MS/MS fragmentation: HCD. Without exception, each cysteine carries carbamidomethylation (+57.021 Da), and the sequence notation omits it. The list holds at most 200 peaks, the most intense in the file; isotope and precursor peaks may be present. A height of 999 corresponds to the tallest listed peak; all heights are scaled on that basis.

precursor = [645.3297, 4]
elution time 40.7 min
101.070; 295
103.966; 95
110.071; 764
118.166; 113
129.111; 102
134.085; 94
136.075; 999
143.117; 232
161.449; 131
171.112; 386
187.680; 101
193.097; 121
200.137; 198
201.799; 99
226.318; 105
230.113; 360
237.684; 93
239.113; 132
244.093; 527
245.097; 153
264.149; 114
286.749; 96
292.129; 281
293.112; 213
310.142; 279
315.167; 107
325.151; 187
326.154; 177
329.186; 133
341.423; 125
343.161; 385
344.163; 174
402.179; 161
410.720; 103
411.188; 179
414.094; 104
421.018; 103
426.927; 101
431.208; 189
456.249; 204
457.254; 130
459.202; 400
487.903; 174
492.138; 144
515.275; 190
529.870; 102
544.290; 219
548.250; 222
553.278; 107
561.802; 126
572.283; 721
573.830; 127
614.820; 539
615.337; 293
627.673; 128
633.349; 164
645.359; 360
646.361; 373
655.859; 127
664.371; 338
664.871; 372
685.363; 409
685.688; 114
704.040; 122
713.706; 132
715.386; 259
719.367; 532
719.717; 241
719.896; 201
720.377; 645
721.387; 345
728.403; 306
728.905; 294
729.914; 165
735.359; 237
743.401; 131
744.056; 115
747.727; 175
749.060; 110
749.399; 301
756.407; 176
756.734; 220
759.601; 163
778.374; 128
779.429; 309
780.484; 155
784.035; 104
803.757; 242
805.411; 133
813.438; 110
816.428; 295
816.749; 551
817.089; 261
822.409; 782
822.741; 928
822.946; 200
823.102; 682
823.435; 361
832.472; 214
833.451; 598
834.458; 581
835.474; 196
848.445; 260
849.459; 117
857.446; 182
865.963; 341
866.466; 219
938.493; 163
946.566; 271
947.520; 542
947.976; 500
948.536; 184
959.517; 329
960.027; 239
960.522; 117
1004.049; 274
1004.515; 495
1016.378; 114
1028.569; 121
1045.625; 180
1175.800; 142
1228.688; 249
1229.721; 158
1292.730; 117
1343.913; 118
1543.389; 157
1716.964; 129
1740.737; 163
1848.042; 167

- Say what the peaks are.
  imm(Y): 136.075
y(21) 3+ isotope: 822.741
y(21) 3+: 822.409
imm(H): 110.071
b(5): 572.283
y(10) 2+: 614.820
b(13) 2+: 719.367
b(6): 685.363
int(GYTH): 459.202
b(2): 171.112
y(11) 2+ isotope: 664.871
y(15) 2+: 865.963
y(11) 2+: 664.371
y(12) 2+: 728.403
imm(Q): 101.070
y(12) 2+ isotope: 728.905
y(2)-H2O: 292.129
y(2): 310.142
b(7): 848.445
a(2): 143.117
y(4): 548.250
a(5): 544.290
y(15) 2+ isotope: 866.466
y(2)-NH3: 293.112
y(15)-NH3 2+: 857.446
y(3): 411.188
y(16)-H2O 2+: 938.493
int(YTH): 402.179
int(TQV): 329.186
y(11)-NH3 2+: 655.859
y(19) 3+: 749.060
y(14)-H2O 2+: 813.438
b(10)-H2O 2+: 553.278
int(QVS): 315.167

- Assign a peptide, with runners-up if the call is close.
  LGYTHLYSSTQVSVRPLQHTQY (prob. 99%)

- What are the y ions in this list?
  y2, y3, y4, y10, y11, y12, y15, y19 and y21.

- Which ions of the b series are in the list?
  b2, b5, b6, b7 and b13.

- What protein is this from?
  Dolichyl-diphosphooligosaccharide--protein glycosyltransferase 48 kDa subunit (DDOST, P39656), residues 397 to 418.